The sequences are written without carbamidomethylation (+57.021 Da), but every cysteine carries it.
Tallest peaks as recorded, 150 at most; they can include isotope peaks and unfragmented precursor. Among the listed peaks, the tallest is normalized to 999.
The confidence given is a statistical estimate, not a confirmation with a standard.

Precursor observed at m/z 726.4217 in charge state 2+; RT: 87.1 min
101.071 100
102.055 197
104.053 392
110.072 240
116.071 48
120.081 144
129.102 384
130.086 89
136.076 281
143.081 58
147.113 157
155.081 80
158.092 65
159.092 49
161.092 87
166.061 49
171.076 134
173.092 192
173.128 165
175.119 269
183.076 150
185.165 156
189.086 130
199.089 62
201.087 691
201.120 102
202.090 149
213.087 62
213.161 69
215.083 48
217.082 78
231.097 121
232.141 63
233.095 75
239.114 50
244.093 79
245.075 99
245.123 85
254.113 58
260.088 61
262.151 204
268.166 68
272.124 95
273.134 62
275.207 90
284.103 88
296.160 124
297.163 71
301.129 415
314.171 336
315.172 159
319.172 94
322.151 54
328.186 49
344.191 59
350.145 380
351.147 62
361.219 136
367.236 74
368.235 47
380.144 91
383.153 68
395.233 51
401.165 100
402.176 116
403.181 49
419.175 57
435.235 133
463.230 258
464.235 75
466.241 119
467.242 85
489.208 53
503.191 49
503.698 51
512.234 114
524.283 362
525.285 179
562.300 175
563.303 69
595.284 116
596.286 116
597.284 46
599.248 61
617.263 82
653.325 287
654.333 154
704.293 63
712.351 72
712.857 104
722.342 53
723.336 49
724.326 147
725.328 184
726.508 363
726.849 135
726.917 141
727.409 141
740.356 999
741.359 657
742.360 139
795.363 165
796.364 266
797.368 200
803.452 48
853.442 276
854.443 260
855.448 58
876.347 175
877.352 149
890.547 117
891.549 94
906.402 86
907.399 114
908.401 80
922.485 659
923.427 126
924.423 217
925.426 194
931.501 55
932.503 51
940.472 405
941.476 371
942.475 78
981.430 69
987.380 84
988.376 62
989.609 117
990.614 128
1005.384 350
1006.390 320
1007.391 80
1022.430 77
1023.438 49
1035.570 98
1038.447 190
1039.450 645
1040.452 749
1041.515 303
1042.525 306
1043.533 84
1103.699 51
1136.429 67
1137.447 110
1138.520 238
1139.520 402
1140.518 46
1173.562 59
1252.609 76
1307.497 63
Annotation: 147.11 = y1; 275.21 = y2; 890.55 = y7; 989.61 = y8; 213.09 = b2; 350.15 = b3; 463.23 = b4; 562.30 = b5; 931.50 = b8; 129.10 = y1-H2O; 130.09 = y1-NH3; 322.15 = a3; 435.24 = a4; 101.07 = imm. Q; 110.07 = imm. H; 120.08 = imm. F; 351.15 = b3 M+1; 464.24 = b4 M+1; 563.30 = b5 M+1; 891.55 = y7 M+1; 932.50 = b8 M+1; 990.61 = y8 M+1
What it could be:
#1 (-17.03)-QTHLVLQQFVKK, probability 90%
Mods: cyclisation to pyroglutamate on the N-terminus | Precursor mass error: -0.5 ppm | Cleavages seen: 7 of 11 | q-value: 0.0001 | Species: Mus musculus | Measured neutral mass: 1450.829 Da | Order not fixed by the main ion series: Q1-T2, L6-Q8, F9-V10
Probable second peptide in the scan: EALVDQAEEFSGR, charge 2, m/z 725.84; its peaks: 175.12 = y1; 201.09 = b2; 232.14 = y2; 314.17 = b3; 319.17 = y3; 466.24 = y4; 595.28 = y5; 724.33 = y6; 795.36 = y7; 923.43 = y8; 1038.45 = y9

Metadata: Organism: Mus musculus. Experimental condition: genotype: wild type; material: kidney; extract: integral membrane fraction (carbonate-extracted); time: adult. The digest was prepared with trypsin.